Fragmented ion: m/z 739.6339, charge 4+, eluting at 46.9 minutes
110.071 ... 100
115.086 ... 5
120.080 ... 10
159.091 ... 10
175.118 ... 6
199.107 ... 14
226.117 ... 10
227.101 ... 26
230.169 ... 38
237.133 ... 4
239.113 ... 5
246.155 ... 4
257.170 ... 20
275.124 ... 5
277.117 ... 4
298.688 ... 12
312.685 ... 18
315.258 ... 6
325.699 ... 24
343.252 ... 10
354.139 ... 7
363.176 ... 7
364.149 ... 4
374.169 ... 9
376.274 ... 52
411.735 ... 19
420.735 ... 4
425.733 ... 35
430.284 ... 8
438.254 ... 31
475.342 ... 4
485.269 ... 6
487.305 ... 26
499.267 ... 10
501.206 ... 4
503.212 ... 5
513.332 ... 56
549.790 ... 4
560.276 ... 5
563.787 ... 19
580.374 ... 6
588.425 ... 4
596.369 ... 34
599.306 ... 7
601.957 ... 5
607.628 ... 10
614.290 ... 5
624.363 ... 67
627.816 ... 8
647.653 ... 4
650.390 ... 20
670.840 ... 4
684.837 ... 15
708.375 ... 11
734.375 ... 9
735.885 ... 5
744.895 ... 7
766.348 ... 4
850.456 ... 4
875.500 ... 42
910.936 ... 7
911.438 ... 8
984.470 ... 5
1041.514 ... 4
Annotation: 110.07 H immonium, 120.08 F immonium, 199.11 internal PE-CO, 226.12 internal PQ, 227.10 internal PE, 230.17 whole tag, 237.13 internal VH, 239.11 internal HT, 257.17 y2²⁺, 275.12 internal HH, 277.12 internal EF, 312.69 b4²⁺, 315.26 a1, 325.70 y3²⁺, 343.25 b1, 354.14 internal HTD, 363.18 internal PQH, 364.15 internal TDF, 374.17 internal PEF, 376.27 y1, 425.73 b6²⁺, 430.28 b2, 438.25 y5²⁺, 487.31 b3, 499.27 b7²⁺, 501.21 internal HTDF, 503.21 internal PEFE, 513.33 y2, 563.79 b8²⁺, 596.37 a4, 599.31 b9²⁺, 607.63 b15³⁺, 624.36 b4, 627.82 b10²⁺, 650.39 y3, 684.84 b11²⁺, 734.38 b12²⁺, 735.89 y10-H2O²⁺, 744.90 y10²⁺, 850.46 b6, 875.50 y5, 910.94 b15²⁺, 911.44 b15²⁺ 13C, 984.47 b16²⁺
Leading candidate: [TMT6plex]-LSGHPEFEAGNVHTDFIPQHHK[TMT6plex]
Reliability: 99%
Chemical formula: C128[13C]8H201N35[15N]2O37; Calculated mass: 2954.5193 Da; Intensity explained: 87%; Bonds covered: 17 of 21; Organism: Mus musculus; Precursor neutral mass: 2954.506 Da; Residues whose order the peaks leave open: P5-E6, H13-D15, P18-Q19

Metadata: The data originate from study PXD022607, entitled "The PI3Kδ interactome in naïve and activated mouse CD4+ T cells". Source organism: Mus musculus. Cleaved with trypsin. Acquired on Q Exactive Plus with HCD.